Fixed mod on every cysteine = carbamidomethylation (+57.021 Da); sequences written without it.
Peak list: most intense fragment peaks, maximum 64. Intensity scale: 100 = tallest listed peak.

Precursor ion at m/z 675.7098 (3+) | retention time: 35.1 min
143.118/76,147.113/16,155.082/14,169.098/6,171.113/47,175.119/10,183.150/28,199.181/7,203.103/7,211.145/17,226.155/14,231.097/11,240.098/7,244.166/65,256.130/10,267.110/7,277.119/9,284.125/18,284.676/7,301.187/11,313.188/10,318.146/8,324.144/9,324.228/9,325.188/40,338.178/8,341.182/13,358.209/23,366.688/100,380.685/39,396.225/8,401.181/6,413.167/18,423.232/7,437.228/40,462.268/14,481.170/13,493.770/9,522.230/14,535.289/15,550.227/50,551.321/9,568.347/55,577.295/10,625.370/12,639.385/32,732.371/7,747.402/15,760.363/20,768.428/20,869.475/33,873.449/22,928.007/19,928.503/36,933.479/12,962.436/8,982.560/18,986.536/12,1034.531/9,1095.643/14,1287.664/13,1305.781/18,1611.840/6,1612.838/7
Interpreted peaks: none made
Match: no peptide assigned
Neutral mass: 2024.108 Da

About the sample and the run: Peptides were produced with trypsin as the protease. The peptides were measured on Q Exactive HF.